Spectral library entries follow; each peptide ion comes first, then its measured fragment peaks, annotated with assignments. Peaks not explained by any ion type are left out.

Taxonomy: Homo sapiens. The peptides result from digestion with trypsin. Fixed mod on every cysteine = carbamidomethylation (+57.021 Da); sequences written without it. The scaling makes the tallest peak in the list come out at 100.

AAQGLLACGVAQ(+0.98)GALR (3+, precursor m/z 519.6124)
101.071 | 17 = imm. Q; 115.086 | 19 = a_2; 133.043 | 10 = imm. C(cam); 143.081 | 9 = b_2; 158.092 | 6 = y_1-NH3
175.118 | 41 = y_1; 271.174 | 8 = y_2-NH3; 284.195 | 10 = int. GLL; 299.170 | 7 = int. QGL; 328.161 | 9 = b_4
359.239 | 8 = y_3; 416.260 | 49 = y_4; 429.565 | 6 = y_13+++; 441.246 | 10 = b_5; 545.302 | 38 = y_5
616.339 | 100 = y_6; 715.407 | 10 = y_7; 772.431 | 31 = y_8; 932.456 | 17 = y_9
Match confidence: 99%